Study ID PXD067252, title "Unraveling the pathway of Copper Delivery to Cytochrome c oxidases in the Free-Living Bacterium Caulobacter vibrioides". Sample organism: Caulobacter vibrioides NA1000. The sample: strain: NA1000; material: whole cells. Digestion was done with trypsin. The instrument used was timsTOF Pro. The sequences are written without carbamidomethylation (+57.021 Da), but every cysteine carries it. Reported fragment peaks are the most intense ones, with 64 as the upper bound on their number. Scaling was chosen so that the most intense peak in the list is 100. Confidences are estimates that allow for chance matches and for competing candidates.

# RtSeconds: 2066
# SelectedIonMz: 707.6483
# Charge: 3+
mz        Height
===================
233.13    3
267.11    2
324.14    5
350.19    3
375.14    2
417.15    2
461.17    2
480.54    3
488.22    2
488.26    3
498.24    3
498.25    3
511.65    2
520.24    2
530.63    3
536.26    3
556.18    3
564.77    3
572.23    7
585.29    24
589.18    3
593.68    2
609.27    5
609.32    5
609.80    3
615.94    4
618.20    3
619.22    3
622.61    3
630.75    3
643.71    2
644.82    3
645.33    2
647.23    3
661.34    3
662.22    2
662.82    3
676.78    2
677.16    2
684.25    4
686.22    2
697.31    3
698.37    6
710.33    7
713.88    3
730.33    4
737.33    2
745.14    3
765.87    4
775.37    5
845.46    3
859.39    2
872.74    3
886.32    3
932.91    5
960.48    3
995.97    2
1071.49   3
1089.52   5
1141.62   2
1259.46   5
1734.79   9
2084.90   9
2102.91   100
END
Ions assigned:
y3 +WHR 498.25
y4 +S 585.29
y5 +L 698.37
y6 +F 845.46
y7 +D 960.48
y8 +E 1089.52
y9^2 +K 609.32
y10^2 +A 644.82
y11^2 +M 710.33
y14 +GEE 1734.79
y8-H2O 1071.49
y8-H2O^2 536.26
y12-H2O^2 765.87
y14-NH3^2 859.39
b5-NH3 556.18
b6-H2O 684.25
b8-H2O 886.32
b10-H2O^2 572.23
b11-NH3 1259.46
int(EEMA) 461.17
int(KEDF) 520.24
Top candidate: QEEGEEMAKEDFLSWHR
P(correct): 0.99
Modifications: none
Explained intensity: 32%
Backbone bonds with an ion: 10 of 16
Taxon: Caulobacter vibrioides
Precursor neutral mass: 2119.923 Da
Order not shown by the fragments: Q1-E3, G4-E6, W15-R17